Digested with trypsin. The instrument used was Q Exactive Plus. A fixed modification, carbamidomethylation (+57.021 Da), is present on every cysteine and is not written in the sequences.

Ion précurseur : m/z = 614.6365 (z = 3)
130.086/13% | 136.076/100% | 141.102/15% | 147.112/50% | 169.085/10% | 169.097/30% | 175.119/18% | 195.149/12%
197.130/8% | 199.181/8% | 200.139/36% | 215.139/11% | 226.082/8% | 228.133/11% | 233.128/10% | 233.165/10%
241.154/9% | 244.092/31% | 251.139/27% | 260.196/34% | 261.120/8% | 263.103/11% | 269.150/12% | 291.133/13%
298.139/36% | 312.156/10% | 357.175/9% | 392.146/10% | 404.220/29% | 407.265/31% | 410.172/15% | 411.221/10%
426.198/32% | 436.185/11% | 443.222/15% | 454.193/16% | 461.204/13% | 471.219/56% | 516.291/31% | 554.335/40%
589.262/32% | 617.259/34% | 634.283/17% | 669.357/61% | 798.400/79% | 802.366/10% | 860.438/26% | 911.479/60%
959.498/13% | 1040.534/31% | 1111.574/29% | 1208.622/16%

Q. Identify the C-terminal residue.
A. K, that is, lysine.

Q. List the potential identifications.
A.
1. GGENIYPAELEDFFLK, 99%

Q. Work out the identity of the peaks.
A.
y(1) 147.112
y(2) 260.196
y(3) 407.265
y(4) 554.335
y(5) 669.357
y(6) 798.400
y(7) 911.479
y(8) 1040.534
y(9) 1111.574
y(10) 1208.622
b(3) 244.092
b(5) 471.219
b(6) 634.283
b(8) 802.366
y(1)-NH3 130.086
b(3)-H2O 226.082
b(5)-NH3 454.193
b(6)-NH3 617.259
a(5) 443.222
internal PA-CO 141.102
internal PA 169.097
internal NI-CO 200.139
internal NI 228.133
internal DF 263.103
internal PAE 298.139
internal ENI 357.175
internal EDF 392.146
internal DFF 410.172
internal PAEL 411.221
internal YPAE 461.204
Imm-Y 136.076

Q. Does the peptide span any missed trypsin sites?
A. None.

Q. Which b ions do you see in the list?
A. b3, b5, b6 and b8.

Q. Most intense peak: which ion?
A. What appears at m/z 136.076 is Imm-Y, namely the immonium ion of tyrosine.

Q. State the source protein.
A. Medium-chain acyl-CoA ligase ACSF2, mitochondrial (Acsf2, Q8VCW8), residues 516 to 531.